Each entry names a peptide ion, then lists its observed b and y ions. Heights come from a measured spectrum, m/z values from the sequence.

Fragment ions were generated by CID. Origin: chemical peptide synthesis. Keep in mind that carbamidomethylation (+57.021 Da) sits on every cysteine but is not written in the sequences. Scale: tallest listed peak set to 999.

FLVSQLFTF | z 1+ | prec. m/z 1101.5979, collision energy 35
360.228   13 b3,
414.202   10 y3,
447.260   22 b4,
527.286   26 y4,
575.319   159 b5,
655.345   29 y5,
688.403   345 b6,
742.377   65 y6,
835.471   408 b7,
841.445   28 y7,
936.519   999 b8,
954.529   260 y8

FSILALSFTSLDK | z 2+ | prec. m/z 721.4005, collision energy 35
235.108   15 b2,
262.140   40 y2,
348.192   60 b3,
355.690   1 y6(2+),
375.224   28 y3,
399.206   7 y7(2+),
461.276   85 b4,
462.256   157 y4,
491.266   3 y9(2+),
532.313   135 b5,
547.808   10 y10(2+),
563.304   200 y5,
604.350   84 y11(2+),
645.397   314 b6,
647.866   20 y12(2+),
710.372   880 y6,
732.429   137 b7,
797.404   999 y7,
879.497   83 b8,
910.488   611 y8,
980.545   89 b9,
981.525   602 y9,
1067.577   17 b10,
1094.609   309 y10,
1180.661   60 b11,
1207.693   57 y11,
1294.725   11 y12,
1295.688   73 b12

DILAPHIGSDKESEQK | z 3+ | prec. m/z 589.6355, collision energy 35
229.118   61 b2,
275.171   7 y2,
310.648   2 y5(2+),
324.179   5 b6(2+),
342.202   69 b3,
374.695   9 y6(2+),
380.721   1 b7(2+),
404.214   1 y3,
409.232   1 b8(2+),
413.239   32 b4,
432.209   2 y7(2+),
475.725   7 y8(2+),
491.246   6 y4,
504.236   9 y9(2+),
574.309   16 b11(2+),
620.289   5 y5,
629.307   28 y11(2+),
638.830   5 b12(2+),
647.351   2 b6,
677.833   456 y12(2+),
682.346   3 b13(2+),
713.352   322 y13(2+),
746.868   18 b14(2+),
748.384   8 y6,
760.435   2 b7,
769.894   999 y14(2+),
810.897   7 b15(2+),
817.457   3 b8,
826.436   3 y15(2+),
863.411   2 y7,
904.489   1 b9,
950.443   2 y8,
1007.464   5 y9,
1019.516   2 b10,
1120.548   3 y10,
1147.611   1 b11,
1257.607   1 y11,
1354.660   1 y12

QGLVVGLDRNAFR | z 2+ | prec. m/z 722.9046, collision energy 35
299.171   176 b3,
322.187   43 y2,
393.224   77 y3,
398.240   97 b4,
446.243   10 y7(2+),
474.754   84 y8(2+),
497.308   55 b5,
507.267   341 y4,
524.288   114 y9(2+),
526.796   22 b10(2+),
554.330   17 b6,
562.315   20 b11(2+),
573.823   83 y10(2+),
630.365   163 y11(2+),
635.849   56 b12(2+),
663.369   999 y5,
667.414   75 b7,
778.395   26 y6,
782.441   290 b8,
891.480   29 y7,
938.542   74 b9,
948.501   80 y8,
1047.569   44 y9,
1052.585   44 b10,
1123.622   55 b11,
1146.638   21 y10,
1270.690   342 b12,
1316.743   5 y12